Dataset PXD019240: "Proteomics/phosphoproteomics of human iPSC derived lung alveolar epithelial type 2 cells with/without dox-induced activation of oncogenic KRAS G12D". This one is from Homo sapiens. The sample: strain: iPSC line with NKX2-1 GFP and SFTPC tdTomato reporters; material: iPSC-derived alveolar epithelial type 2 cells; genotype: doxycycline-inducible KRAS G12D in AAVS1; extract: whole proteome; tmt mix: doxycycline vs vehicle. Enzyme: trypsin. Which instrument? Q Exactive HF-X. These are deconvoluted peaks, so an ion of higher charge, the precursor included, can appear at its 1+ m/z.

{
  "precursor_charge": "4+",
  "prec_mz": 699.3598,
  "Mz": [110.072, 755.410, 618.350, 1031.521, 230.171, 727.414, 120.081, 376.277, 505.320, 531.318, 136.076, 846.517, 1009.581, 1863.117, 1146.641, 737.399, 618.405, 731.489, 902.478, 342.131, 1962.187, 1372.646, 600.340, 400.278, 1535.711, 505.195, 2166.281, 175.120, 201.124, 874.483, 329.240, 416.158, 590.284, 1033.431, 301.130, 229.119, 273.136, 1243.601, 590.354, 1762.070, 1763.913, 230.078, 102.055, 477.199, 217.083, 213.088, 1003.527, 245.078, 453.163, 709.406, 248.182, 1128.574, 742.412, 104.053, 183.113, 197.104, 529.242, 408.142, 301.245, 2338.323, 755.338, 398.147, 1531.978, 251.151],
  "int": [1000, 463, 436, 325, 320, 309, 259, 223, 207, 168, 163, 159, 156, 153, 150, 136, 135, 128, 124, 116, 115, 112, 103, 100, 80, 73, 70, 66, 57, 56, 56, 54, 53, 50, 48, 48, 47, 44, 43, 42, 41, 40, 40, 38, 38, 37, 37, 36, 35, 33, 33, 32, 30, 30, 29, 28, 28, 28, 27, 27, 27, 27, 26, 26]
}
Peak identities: 376.277 [y1+], 505.320 [y2+], 618.405 [y3+], 731.489 [y4+], 846.517 [y5+], 1009.581 [y6+], 1146.641 [y7+], 1763.913 [y12+], 329.240 [b1+], 400.278 [b2+], 531.318 [b3+], 618.350 [b4+], 755.410 [b5+], 902.478 [b6+], 1031.521 [b7+], 1128.574 [b8+], 1243.601 [b9+], 1372.646 [b10+], 1535.711 [b11+], 600.340 [b4-H2O+], 737.399 [b5-H2O+], 301.245 [a1+], 590.354 [a4+], 727.414 [a5+], 874.483 [a6+], 1003.527 [a7+], 201.124 [int DL-CO], 213.088 [int PN(+0.98)], 217.083 [int N(+0.98)E-CO], 229.119 [int DL], 245.078 [int N(+0.98)E], 251.151 [int IH], 273.136 [int HY-CO], 301.130 [int HY], 342.131 [int EPN(+0.98)], 408.142 [int N(+0.98)EY], 416.158 [int HYD], 505.195 [int PN(+0.98)EY], 529.242 [int IHYD], 755.338 [int PN(+0.98)EYIH], 102.055 [immonium E], 104.053 [immonium M], 110.072 [immonium H], 120.081 [immonium F], 136.076 [immonium Y], 230.171 [tag ion]
Potential peptides: {"(+229.16)-VAMSHFEPN(+0.98)EYIHYDLLEK(+229.16)": 0.99}
Modifications: a TMT 6/10/11-plex tag on the N-terminus, deamidation on N9 and a TMT 6/10/11-plex tag on K19; Elemental formula: C123[13C]8H194N26[15N]2O37S; Error: +0.4 ppm; Intensity explained: 88%; Bond coverage: 18 of 18; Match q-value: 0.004; Species: Homo sapiens; Measured neutral mass: 2793.410 Da; Order not fixed by the main ion series: none